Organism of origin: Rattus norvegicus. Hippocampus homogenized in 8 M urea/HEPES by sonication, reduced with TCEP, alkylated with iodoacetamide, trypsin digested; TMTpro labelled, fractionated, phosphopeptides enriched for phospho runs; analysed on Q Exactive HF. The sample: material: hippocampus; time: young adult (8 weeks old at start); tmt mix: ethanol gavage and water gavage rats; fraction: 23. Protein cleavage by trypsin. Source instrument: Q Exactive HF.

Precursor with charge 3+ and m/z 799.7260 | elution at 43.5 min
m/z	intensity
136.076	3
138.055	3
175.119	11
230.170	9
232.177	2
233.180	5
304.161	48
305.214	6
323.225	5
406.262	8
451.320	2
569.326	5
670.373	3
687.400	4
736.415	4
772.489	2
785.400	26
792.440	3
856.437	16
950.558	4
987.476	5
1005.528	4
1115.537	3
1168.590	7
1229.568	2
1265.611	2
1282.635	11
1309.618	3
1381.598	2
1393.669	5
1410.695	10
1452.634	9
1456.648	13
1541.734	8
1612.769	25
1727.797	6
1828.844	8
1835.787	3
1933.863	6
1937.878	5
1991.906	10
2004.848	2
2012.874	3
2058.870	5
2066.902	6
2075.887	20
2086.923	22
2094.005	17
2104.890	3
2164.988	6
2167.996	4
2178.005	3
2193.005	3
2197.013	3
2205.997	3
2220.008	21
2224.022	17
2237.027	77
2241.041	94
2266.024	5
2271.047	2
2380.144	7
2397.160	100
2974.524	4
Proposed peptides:
1. (+304.21)-TYTDAMQNYN(-17.03)GK(+304.21)DER (65%)
Precursor neutral mass: 2396.156 Da
What each peak is: 136.076 = imm(Y), 175.119 = y_1, 304.161 = y_2, 305.214 = whole tag, 406.262 = b_1, 569.326 = b_2, 670.373 = b_3, 785.400 = b_4, 856.437 = b_5, 987.476 = b_6, 1005.528 = y_6, 1115.537 = b_7, 1168.590 = y_7, 1229.568 = b_8, 1265.611 = y_8-NH3, 1282.635 = y_8, 1393.669 = y_9-NH3, 1410.695 = y_9, 1541.734 = y_10, 1612.769 = y_11, 1727.797 = y_12, 1828.844 = y_13, 1991.906 = y_14, 2094.005 = b_13, 2397.160 = p